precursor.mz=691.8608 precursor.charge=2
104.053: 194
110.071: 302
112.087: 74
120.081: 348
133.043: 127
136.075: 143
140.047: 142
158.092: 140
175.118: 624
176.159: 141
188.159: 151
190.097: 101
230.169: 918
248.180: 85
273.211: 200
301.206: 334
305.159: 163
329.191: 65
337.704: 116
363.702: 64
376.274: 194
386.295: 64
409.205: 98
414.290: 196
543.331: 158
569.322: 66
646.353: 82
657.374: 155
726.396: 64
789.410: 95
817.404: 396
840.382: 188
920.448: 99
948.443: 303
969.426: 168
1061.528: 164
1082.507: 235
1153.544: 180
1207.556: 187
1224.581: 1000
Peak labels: y(1) = 175.118 | y(6) = 840.382 | y(7) = 969.426 | y(8) = 1082.507 | b(1) = 301.206 | b(2) = 414.290 | b(3) = 543.331 | b(4) = 657.374 | b(5) = 817.404 | b(6) = 948.443 | b(7) = 1061.528 | y(1)-NH3 = 158.092 | y(2)-NH3 = 305.159 | a(1) = 273.211 | a(2) = 386.295 | a(5) = 789.410 | a(6) = 920.448 | imm. M = 104.053 | imm. R-NH3 = 112.087 | imm. F = 120.081 | imm. C(cam) = 133.043 | intact tag = 230.169
Proposed peptide: (+229.16)-AIENC(+57.02)MLFR
Confidence: 0.99
Modifications: a TMT 6/10/11-plex tag on the N-terminus and carbamidomethylation on C5; Molecular formula: C57[13C]4H100N15[15N]O16S2; Bond coverage: 8 of 8; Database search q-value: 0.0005; Protein's organism: Nematostella vectensis; Measured neutral mass: 1381.707 Da; Order not fixed by the main ion series: none

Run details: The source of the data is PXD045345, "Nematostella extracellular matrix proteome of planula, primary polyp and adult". The sample comes from Nematostella vectensis. Sample details: material: decellularized mesoglea (extracellular matrix). Cleavage enzyme: trypsin. Mass spectrometer used: Q Exactive.